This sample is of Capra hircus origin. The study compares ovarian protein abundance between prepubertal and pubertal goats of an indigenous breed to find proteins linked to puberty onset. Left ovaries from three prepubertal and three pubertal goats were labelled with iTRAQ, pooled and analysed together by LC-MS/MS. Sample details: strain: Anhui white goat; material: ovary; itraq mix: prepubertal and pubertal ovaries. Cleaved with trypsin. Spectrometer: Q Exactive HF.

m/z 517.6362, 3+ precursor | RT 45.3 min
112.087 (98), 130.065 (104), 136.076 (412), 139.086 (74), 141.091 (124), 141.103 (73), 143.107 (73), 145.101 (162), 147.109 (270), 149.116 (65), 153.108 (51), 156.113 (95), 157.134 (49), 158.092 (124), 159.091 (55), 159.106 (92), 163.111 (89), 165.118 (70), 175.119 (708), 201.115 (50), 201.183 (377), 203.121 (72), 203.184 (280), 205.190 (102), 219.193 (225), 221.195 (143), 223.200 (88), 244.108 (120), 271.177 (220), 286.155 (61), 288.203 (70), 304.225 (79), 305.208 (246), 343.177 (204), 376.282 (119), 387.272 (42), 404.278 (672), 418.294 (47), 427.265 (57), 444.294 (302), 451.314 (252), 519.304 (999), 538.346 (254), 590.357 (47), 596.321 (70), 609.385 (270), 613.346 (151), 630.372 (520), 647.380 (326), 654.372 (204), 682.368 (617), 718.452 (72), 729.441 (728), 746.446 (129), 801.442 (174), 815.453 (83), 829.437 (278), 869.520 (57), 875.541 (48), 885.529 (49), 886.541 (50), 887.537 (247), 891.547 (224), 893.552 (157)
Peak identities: 451.314: y1, 538.346: y2, 609.385: y3, 404.278: b1, 519.304: b2, 682.368: b3, 829.437: b4, 376.282: a1, 654.372: a3, 801.442: a4, 136.076: imm Y, 305.208: whole tag
Best candidate: (+304.21)-VDYFIASK(+304.21) [confident]
PTMs: an iTRAQ 8-plex tag on the N-terminus and an iTRAQ 8-plex tag on K8
Elemental formula: C59[13C]14H115N15[15N]2O19
Mass error: -6.3 ppm
Share of listed intensity explained: 36%
Cleavages seen: 7 of 7
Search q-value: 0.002
Protein match: Translocation protein SEC62 (SEC62, A0A452FE89)
Location: 48-55
Species: Capra hircus
Stretches of unproven order: none